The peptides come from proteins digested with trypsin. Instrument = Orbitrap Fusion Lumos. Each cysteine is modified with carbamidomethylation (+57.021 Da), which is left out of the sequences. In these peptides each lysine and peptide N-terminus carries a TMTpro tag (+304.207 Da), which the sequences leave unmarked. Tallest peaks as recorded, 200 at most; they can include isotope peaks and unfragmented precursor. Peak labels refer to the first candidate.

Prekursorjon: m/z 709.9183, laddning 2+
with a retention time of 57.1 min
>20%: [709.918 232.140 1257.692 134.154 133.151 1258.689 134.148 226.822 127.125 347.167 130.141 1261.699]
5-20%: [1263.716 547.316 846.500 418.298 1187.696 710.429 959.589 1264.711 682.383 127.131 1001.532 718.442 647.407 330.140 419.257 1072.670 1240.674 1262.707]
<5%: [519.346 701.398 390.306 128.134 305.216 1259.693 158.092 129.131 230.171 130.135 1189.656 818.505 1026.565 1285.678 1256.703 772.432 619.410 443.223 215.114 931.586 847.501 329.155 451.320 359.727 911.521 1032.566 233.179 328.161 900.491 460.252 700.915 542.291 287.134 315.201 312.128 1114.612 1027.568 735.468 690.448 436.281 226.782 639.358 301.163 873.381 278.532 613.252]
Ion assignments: 232.140 (y(2)), 347.167 (y(3)), 460.252 (y(4)), 701.398 (y(6)), 772.432 (y(7)), 900.491 (y(8)), 1001.532 (y(9)), 418.298 (b(1)), 519.346 (b(2)), 647.407 (b(3)), 718.442 (b(4)), 846.500 (b(5)), 959.589 (b(6)), 1072.670 (b(7)), 1187.696 (b(8)), 158.092 (y(1)-NH3), 215.114 (y(2)-NH3), 329.155 (y(3)-H2O), 330.140 (y(3)-NH3), 443.223 (y(4)-NH3), 390.306 (a(1)), 619.410 (a(3)), 690.448 (a(4)), 818.505 (a(5)), 931.586 (a(6)), 700.915 (precursor-H2O++), 709.918 (precursor++), 328.161 (int(QAQ)), 305.216 (whole tag), 127.125 (reporter ion), 127.131 (reporter ion), 128.134 (reporter ion), 129.131 (reporter ion), 130.135 (reporter ion), 130.141 (reporter ion), 133.151 (reporter ion), 134.148 (reporter ion), 134.154 (reporter ion), 847.501 (b(5) iso1)
Hits: {"LTQAQLIN(deam)GR": "99%"}
Modified residues: deamidation on N8
Theoretical neutral mass: 1417.8214 Da
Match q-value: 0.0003
Neutral mass: 1417.822 Da
Residues the ladder does not order: G9-R10